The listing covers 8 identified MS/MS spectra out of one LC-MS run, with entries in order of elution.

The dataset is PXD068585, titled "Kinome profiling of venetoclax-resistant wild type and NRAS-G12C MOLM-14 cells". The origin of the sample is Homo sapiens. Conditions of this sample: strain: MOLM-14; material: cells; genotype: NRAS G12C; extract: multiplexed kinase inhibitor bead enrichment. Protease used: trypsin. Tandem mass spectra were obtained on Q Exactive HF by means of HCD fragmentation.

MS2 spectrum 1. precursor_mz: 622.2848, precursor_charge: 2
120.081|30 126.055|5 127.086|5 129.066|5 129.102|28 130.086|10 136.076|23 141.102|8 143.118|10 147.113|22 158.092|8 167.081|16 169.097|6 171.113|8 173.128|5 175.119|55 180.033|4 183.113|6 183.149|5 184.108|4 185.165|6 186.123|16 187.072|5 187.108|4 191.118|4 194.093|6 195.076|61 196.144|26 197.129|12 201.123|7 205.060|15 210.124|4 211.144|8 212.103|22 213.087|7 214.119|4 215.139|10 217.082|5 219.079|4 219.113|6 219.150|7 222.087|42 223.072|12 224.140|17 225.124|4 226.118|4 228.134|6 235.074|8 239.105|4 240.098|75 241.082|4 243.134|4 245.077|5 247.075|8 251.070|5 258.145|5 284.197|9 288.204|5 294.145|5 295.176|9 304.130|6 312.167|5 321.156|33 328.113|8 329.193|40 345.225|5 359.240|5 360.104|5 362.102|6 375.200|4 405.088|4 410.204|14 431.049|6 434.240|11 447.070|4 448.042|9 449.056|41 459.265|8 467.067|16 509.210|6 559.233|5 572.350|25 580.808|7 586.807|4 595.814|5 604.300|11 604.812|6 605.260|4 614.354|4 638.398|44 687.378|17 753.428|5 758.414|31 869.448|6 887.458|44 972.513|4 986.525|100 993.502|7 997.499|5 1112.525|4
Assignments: y1 175.119 | y6 638.398 | y3 329.193 | y1-NH3 158.092 | b2 247.075 | b3 362.102 | y3-NH3 312.167 | y9 997.499 | y7 753.428 | a2 219.079 | y10 1112.525
Best hit: MDDEDPLVPGR (90%)
Chemical formula: C51H82N14O20S
Explained intensity: 14%
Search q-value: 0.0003
From protein: Non-receptor tyrosine-protein kinase TYK2 (TYK2, P29597)
Residues: 621-631

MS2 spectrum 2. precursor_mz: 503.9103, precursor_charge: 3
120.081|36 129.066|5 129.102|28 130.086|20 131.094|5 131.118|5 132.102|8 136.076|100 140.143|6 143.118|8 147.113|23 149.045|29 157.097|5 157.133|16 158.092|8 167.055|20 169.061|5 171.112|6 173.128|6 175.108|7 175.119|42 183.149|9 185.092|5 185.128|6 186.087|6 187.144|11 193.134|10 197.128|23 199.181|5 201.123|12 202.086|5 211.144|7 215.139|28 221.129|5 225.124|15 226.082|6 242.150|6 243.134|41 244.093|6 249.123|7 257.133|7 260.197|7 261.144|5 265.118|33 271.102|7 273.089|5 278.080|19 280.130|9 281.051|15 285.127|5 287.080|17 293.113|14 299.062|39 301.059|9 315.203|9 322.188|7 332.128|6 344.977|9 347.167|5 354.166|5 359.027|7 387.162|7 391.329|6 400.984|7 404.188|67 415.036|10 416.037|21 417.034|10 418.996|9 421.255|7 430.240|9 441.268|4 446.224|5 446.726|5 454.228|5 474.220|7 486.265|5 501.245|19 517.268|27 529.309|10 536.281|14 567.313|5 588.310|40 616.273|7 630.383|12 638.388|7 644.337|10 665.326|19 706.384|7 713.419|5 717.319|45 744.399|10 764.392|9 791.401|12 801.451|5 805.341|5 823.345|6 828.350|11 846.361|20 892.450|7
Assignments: imm. Y 136.076 | y4 404.188 | y1 175.119 | y6 588.310 | y5 517.268 | y8 744.399 | y1-NH3 158.092 | y4-NH3 387.162 | a2 175.108 | b5 474.220 | b8 823.345 | int. AIG 242.150 | y3 347.167 | a5 446.224 | b2-H2O 185.092 | b8-H2O 805.341
Best hit: TTDGVYEGVAIGGDR (99%)
Chemical formula: C63H100N18O25
Explained intensity: 26%
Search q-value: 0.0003
From protein: ATP-citrate synthase (ACLY, P53396)
Residues: 677-691
Likely co-fragmented peptide: ITFDVAPSR, 2+, precursor 503.27. Ions: b2 215.139 | y4 430.240 | y5 529.309 | y6 644.337 | y7 791.401 | y8 892.450

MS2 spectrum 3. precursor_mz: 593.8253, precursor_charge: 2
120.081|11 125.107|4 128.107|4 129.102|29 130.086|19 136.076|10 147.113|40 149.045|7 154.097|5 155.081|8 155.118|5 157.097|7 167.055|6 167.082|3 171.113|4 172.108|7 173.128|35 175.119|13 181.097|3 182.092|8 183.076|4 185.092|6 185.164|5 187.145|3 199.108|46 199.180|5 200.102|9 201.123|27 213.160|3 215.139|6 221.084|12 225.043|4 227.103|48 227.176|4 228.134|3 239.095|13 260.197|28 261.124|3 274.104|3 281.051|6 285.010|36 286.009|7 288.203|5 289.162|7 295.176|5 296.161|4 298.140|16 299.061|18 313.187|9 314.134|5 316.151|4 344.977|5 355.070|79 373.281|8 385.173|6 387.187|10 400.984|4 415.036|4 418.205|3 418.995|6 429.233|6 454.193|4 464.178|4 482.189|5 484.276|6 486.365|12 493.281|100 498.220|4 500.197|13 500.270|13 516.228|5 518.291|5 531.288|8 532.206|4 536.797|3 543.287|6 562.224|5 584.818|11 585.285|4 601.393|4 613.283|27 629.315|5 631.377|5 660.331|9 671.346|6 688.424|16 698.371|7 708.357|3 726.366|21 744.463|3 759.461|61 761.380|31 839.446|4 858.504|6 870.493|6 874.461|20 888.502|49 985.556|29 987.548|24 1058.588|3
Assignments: y6 761.380 | y8 987.548 | y7 874.461 | y1 175.119 | parent-H2O++ 584.818 | b2 200.102 | b3 313.187 | y5 660.331 | b2-H2O 182.092 | y4 531.288 | a2 172.108 | y2 289.162 | b3-H2O 295.176 | b2-NH3 183.076 | b3-NH3 296.161 | y3 418.205 | y9 1058.588
Best hit: QALLTELENR (90%)
Chemical formula: C50H87N15O18
Explained intensity: 14%
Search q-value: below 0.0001
From protein: Protein salvador homolog 1 (SAV1, Q9H4B6)
Residues: 359-368

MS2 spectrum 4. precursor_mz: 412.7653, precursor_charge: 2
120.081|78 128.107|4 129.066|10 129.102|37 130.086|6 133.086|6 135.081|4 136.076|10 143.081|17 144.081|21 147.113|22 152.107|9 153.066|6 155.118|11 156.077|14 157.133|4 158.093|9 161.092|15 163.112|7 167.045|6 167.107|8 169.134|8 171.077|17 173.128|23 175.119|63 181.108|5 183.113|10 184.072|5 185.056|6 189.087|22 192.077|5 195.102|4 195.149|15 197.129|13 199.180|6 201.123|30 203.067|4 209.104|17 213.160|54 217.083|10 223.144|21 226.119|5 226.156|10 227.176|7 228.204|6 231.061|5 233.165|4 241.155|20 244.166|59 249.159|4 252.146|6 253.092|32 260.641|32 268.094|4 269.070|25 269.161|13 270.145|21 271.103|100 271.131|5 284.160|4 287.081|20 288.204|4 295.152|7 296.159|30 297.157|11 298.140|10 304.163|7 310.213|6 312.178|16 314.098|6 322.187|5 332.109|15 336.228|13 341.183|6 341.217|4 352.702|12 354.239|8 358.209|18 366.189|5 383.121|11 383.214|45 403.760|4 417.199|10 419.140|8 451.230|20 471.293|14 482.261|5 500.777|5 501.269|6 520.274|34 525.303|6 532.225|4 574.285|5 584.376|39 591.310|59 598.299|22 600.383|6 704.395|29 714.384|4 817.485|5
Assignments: y2 244.166 | b2 213.160 | y1-H2O 129.102 | y1 147.113 | b2-H2O 195.149 | y2-H2O 226.156 | y1-NH3 130.086 | b3 310.213 | y5-H2O++ 249.159 | parent-H2O++ 403.760
Best hit: LVPGLTPK (85%)
Chemical formula: C39H69N9O10
Explained intensity: 14%
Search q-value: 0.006
From protein: SANT and BTB domain regulator of class switch recombination (SANBR, Q6NSI8)
Residues: 42-49

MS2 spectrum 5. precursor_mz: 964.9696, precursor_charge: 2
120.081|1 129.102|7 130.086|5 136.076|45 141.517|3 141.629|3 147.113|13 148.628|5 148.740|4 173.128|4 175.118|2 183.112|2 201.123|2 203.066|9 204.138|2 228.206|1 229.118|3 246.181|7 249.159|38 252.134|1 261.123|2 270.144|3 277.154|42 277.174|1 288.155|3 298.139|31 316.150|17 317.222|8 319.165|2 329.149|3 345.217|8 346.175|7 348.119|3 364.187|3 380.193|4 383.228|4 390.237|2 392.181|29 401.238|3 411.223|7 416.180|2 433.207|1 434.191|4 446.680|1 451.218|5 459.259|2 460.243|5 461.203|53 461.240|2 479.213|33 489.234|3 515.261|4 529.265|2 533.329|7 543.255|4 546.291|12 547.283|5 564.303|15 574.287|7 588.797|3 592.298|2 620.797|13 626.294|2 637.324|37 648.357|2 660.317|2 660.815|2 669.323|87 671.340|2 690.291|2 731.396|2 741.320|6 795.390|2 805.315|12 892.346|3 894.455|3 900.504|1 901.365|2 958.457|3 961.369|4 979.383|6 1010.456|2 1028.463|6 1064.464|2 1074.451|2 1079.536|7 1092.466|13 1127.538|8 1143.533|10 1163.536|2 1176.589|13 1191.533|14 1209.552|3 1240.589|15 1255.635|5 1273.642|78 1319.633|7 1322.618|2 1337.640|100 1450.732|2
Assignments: y12 1337.640 | y12++ 669.323 | y12-CH4SO 1273.642 | b4-H2O 461.203 | imm. Y 136.076 | b2 277.154 | a2 249.159 | y12-CH4SO++ 637.324 | b4 479.213 | int. LDS-H2O 298.139 | b3 392.181 | int. LDS 316.150 | a5 564.303 | y11 1240.589 | y11++ 620.797 | y1 147.113 | y11-CH4SO 1176.589 | y10 1143.533 | int. DS 203.066 | y2 246.181 | y10-CH4SO 1079.536 | y1-H2O 129.102 | y5 533.329 | y12-H2O 1319.633 | b5-H2O 574.287 | y1-NH3 130.086 | a4 451.218 | int. PPGQ 380.193 | int. SI-CO 173.128 | int. PPGQY 543.255 | y8 958.457 | int. SSL 288.155 | int. LD 229.118 | int. SSL-H2O 270.144 | y11-CH4SO++ 588.797 | a3 364.187 | y8-CH4SO 894.455 | y12-NH3++ 660.815 | y12-H2O++ 660.317 | b5 592.298 | y7 795.390 | int. PPGQYM[Oxidation] 690.291 | int. SI 201.123 | y6 648.357 | y13 1450.732 | b6-H2O 671.340 | int. SI-H2O 183.112 | y7-CH4SO 731.396 | int. PPG 252.134
Best hit: YLDSIPPGQYM[Oxidation]DSSLVK (99%)
Chemical formula: C86H133N19O29S
Explained intensity: 79%
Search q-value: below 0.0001
From protein: Cyclin-dependent kinase 1 (CDK1, P06493)
Residues: 90-106

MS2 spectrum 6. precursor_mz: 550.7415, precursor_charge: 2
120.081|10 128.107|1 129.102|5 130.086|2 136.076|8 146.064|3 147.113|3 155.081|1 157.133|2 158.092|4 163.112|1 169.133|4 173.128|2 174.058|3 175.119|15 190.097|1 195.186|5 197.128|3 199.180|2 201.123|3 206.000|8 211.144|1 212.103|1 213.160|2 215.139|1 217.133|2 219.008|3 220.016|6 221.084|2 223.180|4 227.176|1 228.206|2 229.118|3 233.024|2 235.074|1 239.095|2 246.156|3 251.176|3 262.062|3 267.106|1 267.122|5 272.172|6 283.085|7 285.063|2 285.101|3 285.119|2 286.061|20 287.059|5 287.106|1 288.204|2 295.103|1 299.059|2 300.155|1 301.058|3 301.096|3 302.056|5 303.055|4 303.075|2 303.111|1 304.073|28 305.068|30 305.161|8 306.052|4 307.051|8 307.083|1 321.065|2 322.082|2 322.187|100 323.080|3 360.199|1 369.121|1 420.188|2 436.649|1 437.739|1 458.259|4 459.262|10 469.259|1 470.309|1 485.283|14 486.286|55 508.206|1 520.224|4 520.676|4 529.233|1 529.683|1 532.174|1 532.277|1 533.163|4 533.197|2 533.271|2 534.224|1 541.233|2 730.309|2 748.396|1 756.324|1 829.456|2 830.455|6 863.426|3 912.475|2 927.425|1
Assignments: y1 175.119 | imm. Y 136.076 | y1-NH3 158.092 | a1 146.064 | y7-CH4SO 863.426 | b1 174.058 | y2 288.204 | y7 927.425 | y6-CH4SO 748.396 | y4-CH4SO 470.309
Best hit: [Acetyl]-MDDYM[Oxidation]VLR (90%)
Chemical formula: C46H73N11O16S2
Explained intensity: 8%
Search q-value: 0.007
From protein: Serine/threonine-protein kinase Nek3 (NEK3, P51956)
Residues: 1-8

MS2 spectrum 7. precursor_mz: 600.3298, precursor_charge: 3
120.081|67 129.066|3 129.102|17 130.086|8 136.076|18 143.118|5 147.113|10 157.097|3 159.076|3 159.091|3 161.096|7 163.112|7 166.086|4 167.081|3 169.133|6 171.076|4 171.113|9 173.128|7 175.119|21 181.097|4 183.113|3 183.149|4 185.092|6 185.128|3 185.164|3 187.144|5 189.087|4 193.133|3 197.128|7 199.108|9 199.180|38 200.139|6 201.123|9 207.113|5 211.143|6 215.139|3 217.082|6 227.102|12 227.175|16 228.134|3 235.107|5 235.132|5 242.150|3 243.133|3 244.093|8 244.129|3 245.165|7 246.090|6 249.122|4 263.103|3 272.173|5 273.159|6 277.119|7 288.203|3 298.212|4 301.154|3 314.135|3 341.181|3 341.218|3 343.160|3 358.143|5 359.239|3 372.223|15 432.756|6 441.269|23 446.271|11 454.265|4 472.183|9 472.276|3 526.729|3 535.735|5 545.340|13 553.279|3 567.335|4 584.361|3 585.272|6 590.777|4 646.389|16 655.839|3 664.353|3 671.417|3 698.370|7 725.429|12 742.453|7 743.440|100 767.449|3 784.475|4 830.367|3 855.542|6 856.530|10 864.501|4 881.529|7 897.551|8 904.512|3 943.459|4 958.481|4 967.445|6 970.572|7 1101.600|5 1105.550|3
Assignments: y7 743.440 | a2 199.180 | y1 175.119 | y6 646.389 | b2 227.175 | y7++ 372.223 | y5 545.340 | y7-H2O 725.429 | y4 446.271 | y8 856.530 | int. PEMN 472.183 | b7 698.370 | y9 970.572 | int. PEMNL 585.272 | y10 1101.600 | int. PEM 358.143 | b9 943.459 | b3 298.212 | b5-H2O 454.265 | y2 288.203 | y3 359.239 | int. SPE 314.135 | y12++ 664.353 | y12-NH3++ 655.839 | b5 472.276
Best hit: IIASSPEMNLPTVSALR (99%)
Chemical formula: C78H135N21O25S
Explained intensity: 40%
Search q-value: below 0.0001
From protein: Pyrroline-5-carboxylate reductase 2 (PYCR2, Q96C36)
Residues: 30-46
Likely co-fragmented peptide: DAGVIAGLNVLR, 2+, precursor 599.35. Ions: b3 244.093 | b4 343.160 | y6 671.417 | y7 742.453 | y8 855.542

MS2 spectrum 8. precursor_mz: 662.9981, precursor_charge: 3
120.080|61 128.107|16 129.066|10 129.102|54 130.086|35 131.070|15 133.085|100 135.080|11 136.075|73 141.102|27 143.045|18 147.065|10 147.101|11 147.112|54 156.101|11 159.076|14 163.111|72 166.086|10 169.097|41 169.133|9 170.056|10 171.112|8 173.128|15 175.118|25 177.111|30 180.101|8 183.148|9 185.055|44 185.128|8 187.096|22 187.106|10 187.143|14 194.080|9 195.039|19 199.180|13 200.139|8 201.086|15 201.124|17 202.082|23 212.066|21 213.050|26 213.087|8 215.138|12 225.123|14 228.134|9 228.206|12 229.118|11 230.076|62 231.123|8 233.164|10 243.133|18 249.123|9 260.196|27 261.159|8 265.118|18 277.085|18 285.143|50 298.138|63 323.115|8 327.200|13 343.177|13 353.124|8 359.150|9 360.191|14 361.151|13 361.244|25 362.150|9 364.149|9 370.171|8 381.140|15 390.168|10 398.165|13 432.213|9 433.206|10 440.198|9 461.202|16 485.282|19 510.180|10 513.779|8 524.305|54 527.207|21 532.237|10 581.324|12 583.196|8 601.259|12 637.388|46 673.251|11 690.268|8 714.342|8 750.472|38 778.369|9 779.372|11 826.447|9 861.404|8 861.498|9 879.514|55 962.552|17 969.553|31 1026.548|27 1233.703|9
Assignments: imm. Y 136.075 | int. PAE 298.138 | b2 230.076 | y7 879.514 | y4 524.305 | y1 147.112 | y1-H2O 129.102 | y5 637.388 | y6 750.472 | y1-NH3 130.086 | y2 260.196 | y8 1026.548 | b2-NH3 213.050 | y3 361.244 | a2 202.082 | b5 527.207 | b2-H2O 212.066 | y8-CH4SO 962.552 | int. PAEY 461.202 | b4-NH3 381.140 | b4 398.165 | b5-NH3 510.180 | int. LM[Oxidation]E 390.168 | int. PAEYA 532.237 | int. AEY 364.149 | y7-H2O 861.498 | y11-CH4SO 1233.703 | y8++ 513.779 | a4 370.171 | b6 690.268
Best hit: DNPAEYASLM[Oxidation]EILYTLK (99%)
Chemical formula: C89H139N19O30S
Explained intensity: 42%
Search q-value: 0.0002
From protein: Conserved oligomeric Golgi complex subunit 7 (COG7, P83436)
Residues: 538-554